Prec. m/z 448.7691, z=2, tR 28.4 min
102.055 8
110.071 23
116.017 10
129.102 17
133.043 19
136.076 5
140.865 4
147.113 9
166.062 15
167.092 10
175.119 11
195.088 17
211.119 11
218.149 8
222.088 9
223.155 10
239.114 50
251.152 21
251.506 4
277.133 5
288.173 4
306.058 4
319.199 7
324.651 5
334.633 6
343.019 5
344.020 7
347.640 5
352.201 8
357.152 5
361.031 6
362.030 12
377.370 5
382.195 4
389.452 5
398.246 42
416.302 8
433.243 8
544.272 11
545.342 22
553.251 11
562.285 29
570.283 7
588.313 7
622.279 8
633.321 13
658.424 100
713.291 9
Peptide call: THLELKR, probability 98%
Molecular formula: C39H69N13O11 | Monoisotopic mass: 895.5240 Da | Precursor error: -0.3 ppm | Explained intensity: 50% | Backbone bonds with an ion: 5 of 6 | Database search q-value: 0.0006 | Observed mass: 895.524 Da | Order not shown by the fragments: L5-K6
Peak annotations: y5 at 658.424 | b2 at 239.114 | y6++ at 398.246 | Imm-H at 110.071 | y4 at 545.342 | internal-HL at 251.152 | a2 at 211.119 | y1 at 175.119 | internal-HL-CO at 223.155 | b3 at 352.201 | y3 at 416.302 | Imm-E at 102.055

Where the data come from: The sample is from Mus musculus. enzyme=trypsin. Instrument used: Orbitrap Exploris 480. Fragmentation used: HCD.